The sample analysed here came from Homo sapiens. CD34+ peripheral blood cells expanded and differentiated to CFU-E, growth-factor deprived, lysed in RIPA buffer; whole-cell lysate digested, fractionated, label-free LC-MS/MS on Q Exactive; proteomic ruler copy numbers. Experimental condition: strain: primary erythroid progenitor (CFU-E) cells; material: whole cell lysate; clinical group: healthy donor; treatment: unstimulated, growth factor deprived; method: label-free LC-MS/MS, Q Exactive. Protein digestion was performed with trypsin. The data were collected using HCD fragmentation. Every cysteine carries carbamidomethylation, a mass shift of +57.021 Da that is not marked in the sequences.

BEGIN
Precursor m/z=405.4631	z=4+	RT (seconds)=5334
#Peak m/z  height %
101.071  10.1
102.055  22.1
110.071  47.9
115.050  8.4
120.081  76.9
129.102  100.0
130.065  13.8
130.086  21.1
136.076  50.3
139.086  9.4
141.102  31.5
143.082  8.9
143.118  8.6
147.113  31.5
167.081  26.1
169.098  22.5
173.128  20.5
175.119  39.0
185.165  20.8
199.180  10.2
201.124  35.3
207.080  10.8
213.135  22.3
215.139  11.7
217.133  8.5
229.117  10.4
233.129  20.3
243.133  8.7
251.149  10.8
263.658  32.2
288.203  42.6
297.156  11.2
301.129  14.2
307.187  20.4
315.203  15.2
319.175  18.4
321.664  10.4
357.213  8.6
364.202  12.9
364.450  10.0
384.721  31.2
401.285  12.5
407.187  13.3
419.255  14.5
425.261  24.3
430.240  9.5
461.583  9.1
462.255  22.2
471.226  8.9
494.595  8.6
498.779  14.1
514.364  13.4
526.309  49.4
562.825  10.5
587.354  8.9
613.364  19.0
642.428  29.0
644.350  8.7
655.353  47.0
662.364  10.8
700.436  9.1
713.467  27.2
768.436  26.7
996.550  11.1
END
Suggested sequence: M(+15.99)SPYKDILETHLR (prob. 99%)
Modified residues: oxidation on M1 | Theoretical neutral mass: 1617.8185 Da | Share of listed intensity explained: 40% | Species: Homo sapiens | Measured neutral mass: 1617.823 Da | Residues whose order the peaks leave open: M1-S2, D6-I7
Ion assignments: {"102.055": "immonium E", "110.071": "immonium H", "136.076": "immonium Y", "175.119": "y1", "207.080": "a2", "213.135": "y3(2+)", "263.658": "y4(2+)", "288.203": "y2", "319.175": "y5-H2O(2+)", "357.213": "int. KDI", "384.721": "y6(2+)", "425.261": "y3", "462.255": "y11(3+)", "498.779": "y8(2+)", "526.309": "y4", "562.825": "y9(2+)", "644.350": "y10(2+)", "655.353": "y5", "768.436": "y6", "996.550": "y8"}